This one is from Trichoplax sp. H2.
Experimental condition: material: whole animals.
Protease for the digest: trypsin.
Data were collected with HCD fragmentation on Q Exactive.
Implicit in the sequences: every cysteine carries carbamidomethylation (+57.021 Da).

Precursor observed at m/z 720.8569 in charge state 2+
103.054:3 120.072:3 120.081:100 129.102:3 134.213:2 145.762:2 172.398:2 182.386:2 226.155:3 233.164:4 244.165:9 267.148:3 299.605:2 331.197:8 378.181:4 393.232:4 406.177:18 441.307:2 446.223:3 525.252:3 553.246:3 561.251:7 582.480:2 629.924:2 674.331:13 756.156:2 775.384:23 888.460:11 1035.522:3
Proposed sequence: (-17.03)-QFFFLTLDDSPK
Match confidence: secure
Modifications: cyclisation to pyroglutamate on the N-terminus | Explained intensity: 86% | Bond coverage: 8 of 11 | Source protein: Angiotensin-converting enzyme (TRIADDRAFT_37492, B3RUA8) | Protein positions: 8-19 | Neutral mass: 1439.699 Da | Residues whose order the peaks leave open: Q1-F3, P11-K12
Fragment assignments: immonium F at 120.081, y7+ at 775.384, b3+ at 406.177, y6+ at 674.331, y8+ at 888.460, y2+ at 244.165, y3+ at 331.197, y5+ at 561.251, a3+ at 378.181, b4+ at 553.246, y1-H2O+ at 129.102, y9+ at 1035.522, y2-H2O+ at 226.155, y4+ at 446.223, a4+ at 525.252